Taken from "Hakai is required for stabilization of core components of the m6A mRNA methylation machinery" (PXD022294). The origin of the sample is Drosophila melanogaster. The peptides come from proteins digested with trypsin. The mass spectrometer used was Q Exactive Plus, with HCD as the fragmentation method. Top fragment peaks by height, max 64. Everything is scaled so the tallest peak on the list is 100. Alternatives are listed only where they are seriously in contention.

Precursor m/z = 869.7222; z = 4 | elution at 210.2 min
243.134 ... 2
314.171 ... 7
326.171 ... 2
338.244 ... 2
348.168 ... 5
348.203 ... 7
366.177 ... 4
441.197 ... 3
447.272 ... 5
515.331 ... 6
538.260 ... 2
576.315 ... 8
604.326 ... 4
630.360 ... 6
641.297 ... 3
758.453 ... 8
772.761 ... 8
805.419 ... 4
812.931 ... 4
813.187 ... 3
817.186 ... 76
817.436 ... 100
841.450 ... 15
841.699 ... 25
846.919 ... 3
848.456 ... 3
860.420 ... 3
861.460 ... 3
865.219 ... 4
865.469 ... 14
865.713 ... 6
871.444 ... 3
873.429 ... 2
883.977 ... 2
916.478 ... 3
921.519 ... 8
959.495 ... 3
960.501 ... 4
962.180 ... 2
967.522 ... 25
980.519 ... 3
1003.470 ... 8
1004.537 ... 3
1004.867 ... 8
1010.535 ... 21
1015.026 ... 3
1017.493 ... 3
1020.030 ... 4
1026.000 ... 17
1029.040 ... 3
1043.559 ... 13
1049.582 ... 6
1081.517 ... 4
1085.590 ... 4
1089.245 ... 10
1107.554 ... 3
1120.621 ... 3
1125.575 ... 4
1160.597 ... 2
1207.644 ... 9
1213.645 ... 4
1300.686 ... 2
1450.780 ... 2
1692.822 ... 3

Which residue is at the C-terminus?
Arginine, written R.

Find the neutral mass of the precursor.
(m/z − 1.00728) × 4 = 3474.860 Da.

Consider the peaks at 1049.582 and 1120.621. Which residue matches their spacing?
Here the gap is 71.039, a match for alanine (A) with its residue mass of 71.037.

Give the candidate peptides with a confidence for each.
LPHVEPLSSAESPIRQEVSLVSAQYKDLLNR 0.99

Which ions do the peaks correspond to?
515.33: y4 | 630.36: y5 | 758.45: y6 | 921.52: y7 | 1049.58: y8 | 1120.62: y9 | 1207.64: y10 | 604.33: y10^2 | 772.76: y20^3 | 1450.78: y26^2 | 967.52: y26^3 | 1010.54: y27^3 | 1043.56: y28^3 | 1089.25: y29^3 | 817.19: y29^4 | 841.45: y30^4 | 348.20: b3 | 447.27: b4 | 576.32: b5 | 1160.60: b11 | 1029.04: b19^2 | 1085.59: b20^2 | 1020.03: b19-H2O^2 | 865.22: precursor-H2O^4 | 865.47: precursor-NH3^4 | 326.17: int(VEP) | 348.17: int(HVE-H2O) | 366.18: int(HVE) | 817.44: y29^4 iso1 | 841.70: y30^4 iso1 | 865.71: precursor-NH3^4 iso1